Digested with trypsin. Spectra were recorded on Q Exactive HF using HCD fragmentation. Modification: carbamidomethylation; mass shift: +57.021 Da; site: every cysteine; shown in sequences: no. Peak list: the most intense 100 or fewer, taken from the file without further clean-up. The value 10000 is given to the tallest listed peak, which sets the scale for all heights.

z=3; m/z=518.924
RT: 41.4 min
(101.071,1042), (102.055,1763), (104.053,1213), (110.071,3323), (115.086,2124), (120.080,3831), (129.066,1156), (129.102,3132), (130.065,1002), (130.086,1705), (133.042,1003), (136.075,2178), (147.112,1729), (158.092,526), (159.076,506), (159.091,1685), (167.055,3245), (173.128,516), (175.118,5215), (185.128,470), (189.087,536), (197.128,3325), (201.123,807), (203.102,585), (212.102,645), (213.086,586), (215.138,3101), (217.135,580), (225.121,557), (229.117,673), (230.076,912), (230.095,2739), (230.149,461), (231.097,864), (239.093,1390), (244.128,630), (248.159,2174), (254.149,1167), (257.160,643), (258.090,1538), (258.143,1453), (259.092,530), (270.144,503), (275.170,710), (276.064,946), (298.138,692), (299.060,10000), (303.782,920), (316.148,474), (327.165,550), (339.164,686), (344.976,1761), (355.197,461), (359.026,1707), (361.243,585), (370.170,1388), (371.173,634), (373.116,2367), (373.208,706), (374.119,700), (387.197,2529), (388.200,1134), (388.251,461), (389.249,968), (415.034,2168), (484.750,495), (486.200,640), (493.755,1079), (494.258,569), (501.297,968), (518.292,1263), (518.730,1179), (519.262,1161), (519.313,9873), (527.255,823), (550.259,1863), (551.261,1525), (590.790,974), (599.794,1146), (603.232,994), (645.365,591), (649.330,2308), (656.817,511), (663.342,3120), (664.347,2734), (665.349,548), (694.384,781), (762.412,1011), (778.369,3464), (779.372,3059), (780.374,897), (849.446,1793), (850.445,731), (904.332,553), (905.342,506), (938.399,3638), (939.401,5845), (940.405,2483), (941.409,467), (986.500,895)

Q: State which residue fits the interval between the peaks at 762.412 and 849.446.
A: Peak-to-peak difference 87.034; matches serine (S), residue mass 87.032.

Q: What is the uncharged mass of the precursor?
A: 1553.750 Da, found by subtracting 1.00728 from the m/z and multiplying the difference by 3.

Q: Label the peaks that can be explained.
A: 175.118 (y1), 110.071 (imm H), 215.138 (a2), 649.330 (y5), 550.259 (int PDHSI), 849.446 (y7), 102.055 (a1), 104.053 (imm M), 599.794 (y10(2+)), 493.755 (y8(2+)), 762.412 (y6), 590.790 (y10-H2O(2+)), 389.249 (y3), 986.500 (y8), 850.445 (y7+i), 339.164 (b3-H2O), 494.258 (y8(2+)+i), 225.121 (b2-H2O), 158.092 (y1-NH3), 656.817 (y11(2+)), 484.750 (y8-H2O(2+))

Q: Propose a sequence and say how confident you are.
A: EINPDHSIMETLR (99%)

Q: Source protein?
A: Heat shock protein HSP 90-alpha-like (LOC116301725, A0A6P8IJR4, Actinia tenebrosa), residues 629 to 641.

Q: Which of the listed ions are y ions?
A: y1, y3, y5, y6, y7, y8, y10 and y11.

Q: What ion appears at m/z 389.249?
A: The peak at m/z 389.249 belongs to y3, i.e. the last 3 residues (TLR), charge 1+.

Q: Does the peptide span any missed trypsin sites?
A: None.